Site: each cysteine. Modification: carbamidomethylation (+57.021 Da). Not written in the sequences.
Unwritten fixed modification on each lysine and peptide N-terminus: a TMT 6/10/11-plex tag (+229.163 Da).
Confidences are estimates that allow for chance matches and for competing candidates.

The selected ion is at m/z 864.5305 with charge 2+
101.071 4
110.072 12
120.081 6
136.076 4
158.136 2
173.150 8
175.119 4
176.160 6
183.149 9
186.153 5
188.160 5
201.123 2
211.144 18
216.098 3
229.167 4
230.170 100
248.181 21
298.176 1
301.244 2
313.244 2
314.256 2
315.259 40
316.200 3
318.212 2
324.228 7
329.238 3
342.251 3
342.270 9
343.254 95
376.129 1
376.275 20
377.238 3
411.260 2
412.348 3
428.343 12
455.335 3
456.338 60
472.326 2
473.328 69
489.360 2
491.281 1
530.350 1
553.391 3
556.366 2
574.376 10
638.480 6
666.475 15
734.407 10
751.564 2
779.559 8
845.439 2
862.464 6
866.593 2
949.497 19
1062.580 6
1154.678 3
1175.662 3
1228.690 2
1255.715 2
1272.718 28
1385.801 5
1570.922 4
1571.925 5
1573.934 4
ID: IIPLISQCTPK (99%)
Modifications: only the fixed ones
Chemical formula: C73[13C]8H140N16[15N]2O20S
Calculated monoisotopic mass: 1727.0421 Da
Explained intensity: 81%
Bond coverage: 10 of 10
Species: Mus musculus
Neutral mass: 1727.046 Da
Cleavage: one end was not made by the enzyme
Residues the ladder does not order: none
Labelled peaks:
y1 376.275
y2 473.328
y3 574.376
y4 734.407
y5 862.464
y6 949.497
y7 1062.580
y8 1175.662
y9 1272.718
y10 1385.801
b1 343.254
b2 456.338
b3 553.391
b4 666.475
b5 779.559
b6 866.593
b8 1154.678
y3-H2O 556.366
y5-NH3 845.439
a1 315.259
a2 428.343
a4 638.480
a5 751.564
internal-IP-CO 183.149
internal-IS 201.123
internal-IP 211.144
internal-SQ 216.098
internal-IPL 324.228
internal-SQC 376.129
internal-PLIS 411.260
immonium Q 101.071
cleaved tag 230.170

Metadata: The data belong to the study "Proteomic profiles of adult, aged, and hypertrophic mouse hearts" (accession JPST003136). This sample is of Mus musculus origin. Recorded for this sample: strain: C57BL/6J; material: heart left ventricle. The peptides come from proteins digested with trypsin. Tandem mass spectra were obtained on Q Exactive by means of HCD fragmentation.